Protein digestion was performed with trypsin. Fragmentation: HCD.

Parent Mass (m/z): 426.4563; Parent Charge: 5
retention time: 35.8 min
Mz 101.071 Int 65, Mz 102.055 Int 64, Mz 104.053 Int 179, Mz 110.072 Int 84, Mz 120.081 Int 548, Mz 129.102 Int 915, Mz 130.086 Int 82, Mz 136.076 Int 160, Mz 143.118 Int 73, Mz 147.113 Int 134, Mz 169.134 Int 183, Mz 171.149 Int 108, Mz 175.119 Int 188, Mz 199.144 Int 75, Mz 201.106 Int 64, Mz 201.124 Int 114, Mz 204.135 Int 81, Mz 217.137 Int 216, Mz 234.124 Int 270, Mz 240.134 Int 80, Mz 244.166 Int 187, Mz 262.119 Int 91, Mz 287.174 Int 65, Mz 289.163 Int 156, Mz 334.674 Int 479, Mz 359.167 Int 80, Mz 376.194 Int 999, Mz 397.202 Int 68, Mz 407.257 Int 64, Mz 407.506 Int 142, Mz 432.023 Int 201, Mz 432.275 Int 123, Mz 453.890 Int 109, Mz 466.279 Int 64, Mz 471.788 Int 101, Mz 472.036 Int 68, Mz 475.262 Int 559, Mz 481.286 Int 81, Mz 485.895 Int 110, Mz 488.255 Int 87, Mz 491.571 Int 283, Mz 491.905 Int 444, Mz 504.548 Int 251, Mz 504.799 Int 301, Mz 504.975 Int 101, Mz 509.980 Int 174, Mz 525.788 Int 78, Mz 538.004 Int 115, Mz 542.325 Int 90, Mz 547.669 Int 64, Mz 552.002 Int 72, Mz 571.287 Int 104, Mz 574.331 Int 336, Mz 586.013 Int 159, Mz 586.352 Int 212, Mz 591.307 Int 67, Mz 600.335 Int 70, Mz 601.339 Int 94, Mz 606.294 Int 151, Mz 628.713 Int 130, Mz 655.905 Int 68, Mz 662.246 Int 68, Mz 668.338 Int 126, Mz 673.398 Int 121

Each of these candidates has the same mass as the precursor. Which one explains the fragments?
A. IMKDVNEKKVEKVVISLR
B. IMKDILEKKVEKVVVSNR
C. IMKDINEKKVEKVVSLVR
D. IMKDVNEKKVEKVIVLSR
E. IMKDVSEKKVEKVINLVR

The answer is B. The b and y ions that match come to 5 for A, 13 for B, 8 for C, 5 for D and 5 for E.

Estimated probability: 0.99
Marked peaks: y1 (175.119), y2 (289.163), y3 (376.194), y4 (475.262), y5 (574.331), y6 (673.398), y13+++ (509.980), y14+++ (547.669), y15+++ (586.013), y16+++ (628.713), b4 (488.255), b5 (601.339), b14+++ (552.002), y3-NH3 (359.167), a2 (217.137), imm. E (102.055), imm. M (104.053), y15+++ isotope (586.352)